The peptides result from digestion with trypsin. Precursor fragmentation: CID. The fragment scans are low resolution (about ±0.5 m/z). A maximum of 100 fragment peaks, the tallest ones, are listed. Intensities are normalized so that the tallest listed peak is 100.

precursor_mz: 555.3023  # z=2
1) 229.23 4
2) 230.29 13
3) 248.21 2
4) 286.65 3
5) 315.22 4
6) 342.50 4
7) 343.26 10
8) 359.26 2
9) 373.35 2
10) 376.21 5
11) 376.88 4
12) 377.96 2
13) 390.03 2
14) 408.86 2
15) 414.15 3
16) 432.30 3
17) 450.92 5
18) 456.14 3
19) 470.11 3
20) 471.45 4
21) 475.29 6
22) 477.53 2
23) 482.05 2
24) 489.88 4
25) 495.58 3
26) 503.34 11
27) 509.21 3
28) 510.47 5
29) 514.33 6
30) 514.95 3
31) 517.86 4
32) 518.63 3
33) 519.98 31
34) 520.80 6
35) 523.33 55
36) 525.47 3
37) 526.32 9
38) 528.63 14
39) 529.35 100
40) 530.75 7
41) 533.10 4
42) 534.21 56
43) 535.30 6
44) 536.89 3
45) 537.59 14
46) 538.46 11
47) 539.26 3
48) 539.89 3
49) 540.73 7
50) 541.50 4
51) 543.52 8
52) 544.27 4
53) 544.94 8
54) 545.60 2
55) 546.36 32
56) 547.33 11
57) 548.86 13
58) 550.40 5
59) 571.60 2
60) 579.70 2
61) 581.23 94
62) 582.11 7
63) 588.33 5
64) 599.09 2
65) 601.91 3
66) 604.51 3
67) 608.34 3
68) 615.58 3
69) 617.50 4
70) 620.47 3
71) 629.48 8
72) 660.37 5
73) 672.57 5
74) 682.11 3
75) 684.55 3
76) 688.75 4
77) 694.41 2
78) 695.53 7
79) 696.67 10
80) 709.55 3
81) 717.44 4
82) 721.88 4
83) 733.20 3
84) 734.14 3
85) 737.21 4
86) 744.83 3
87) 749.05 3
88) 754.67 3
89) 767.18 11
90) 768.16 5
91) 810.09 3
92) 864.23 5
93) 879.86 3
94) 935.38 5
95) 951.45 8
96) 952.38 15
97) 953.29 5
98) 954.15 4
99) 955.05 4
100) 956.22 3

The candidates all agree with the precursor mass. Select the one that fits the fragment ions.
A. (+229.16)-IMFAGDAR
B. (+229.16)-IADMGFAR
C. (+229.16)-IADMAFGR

B - (+229.16)-IADMGFAR. The number of matched b and y ions is 5 for A, 10 for B and 8 for C.

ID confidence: confident, 99%
Peaks accounted for:
315.22: a1
343.26: b1
529.35: b3
546.36: precursor-18^2
581.23: y5
582.11: y5 isotope
660.37: b4
717.44: b5
767.18: y7
768.16: y7 isotope